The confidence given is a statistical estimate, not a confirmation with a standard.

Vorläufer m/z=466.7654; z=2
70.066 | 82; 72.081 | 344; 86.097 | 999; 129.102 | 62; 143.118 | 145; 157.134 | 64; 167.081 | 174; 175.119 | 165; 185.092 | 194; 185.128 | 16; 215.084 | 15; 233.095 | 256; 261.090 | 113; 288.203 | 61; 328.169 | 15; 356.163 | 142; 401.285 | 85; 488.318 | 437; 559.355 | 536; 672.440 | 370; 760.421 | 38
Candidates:
* EMLASILR | secure, 99%
Mods: none
Theoretical neutral mass: 931.5161 Da
Mass error: +0.2 ppm
Intensity explained: 75%
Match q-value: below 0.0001
Peak assignments:
mz,ion
86.097,imm. L/I
157.134,int(LA-CO)
175.119,y1+
185.128,int(LA)
233.095,a2+
261.090,b2+
288.203,y2+
356.163,b3-H2O+
401.285,y3+
488.318,y4+
559.355,y5+
672.440,y6+

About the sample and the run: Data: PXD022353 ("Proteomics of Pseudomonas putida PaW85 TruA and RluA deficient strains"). Organism of origin: Pseudomonas putida KT2440. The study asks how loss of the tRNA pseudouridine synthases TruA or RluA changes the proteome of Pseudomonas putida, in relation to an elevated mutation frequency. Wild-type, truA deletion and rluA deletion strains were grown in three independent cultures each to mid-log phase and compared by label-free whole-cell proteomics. Conditions of this sample: strain: PaW85 (KT2440 isogenic); material: whole cells; genotype: truA deletion; medium: M9 glucose + casamino acids; time: mid-log phase. Proteolysis was carried out with trypsin. Data were collected on LTQ Orbitrap XL.